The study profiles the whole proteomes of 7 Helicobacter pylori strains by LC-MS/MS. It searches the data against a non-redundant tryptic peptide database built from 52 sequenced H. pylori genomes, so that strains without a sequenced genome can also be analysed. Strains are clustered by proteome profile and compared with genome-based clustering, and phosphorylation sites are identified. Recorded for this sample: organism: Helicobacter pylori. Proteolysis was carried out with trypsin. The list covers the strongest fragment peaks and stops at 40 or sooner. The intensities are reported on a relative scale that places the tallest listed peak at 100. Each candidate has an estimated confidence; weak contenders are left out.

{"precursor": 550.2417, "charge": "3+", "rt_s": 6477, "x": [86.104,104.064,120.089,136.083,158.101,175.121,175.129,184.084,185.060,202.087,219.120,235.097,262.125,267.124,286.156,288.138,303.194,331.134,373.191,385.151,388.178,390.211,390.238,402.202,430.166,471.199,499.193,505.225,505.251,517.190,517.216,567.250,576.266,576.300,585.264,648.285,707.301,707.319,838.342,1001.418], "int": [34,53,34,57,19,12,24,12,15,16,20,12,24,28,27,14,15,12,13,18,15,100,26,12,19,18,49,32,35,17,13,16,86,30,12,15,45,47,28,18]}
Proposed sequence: EGFNSIYMMADSGAR [99%]
PTMs: none; Mass error: +0.7 ppm; Bond coverage: 7 of 14; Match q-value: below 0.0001; From protein: Bifunctional DNA-directed RNA polymerase subunit beta-beta' (rpoBC, O25806); Residues: 2082-2096; Species: Helicobacter pylori; Precursor neutral mass: 1647.703 Da
Annotation: 175.121 y1 | 286.156 y3-NH3 | 373.191 y4-NH3 | 390.211 y4 | 430.166 b4-H2O | 505.225 y5 | 517.216 b5-H2O | 576.266 y6 | 648.285 b6 | 707.319 y7 | 838.342 y8 | 1001.418 y9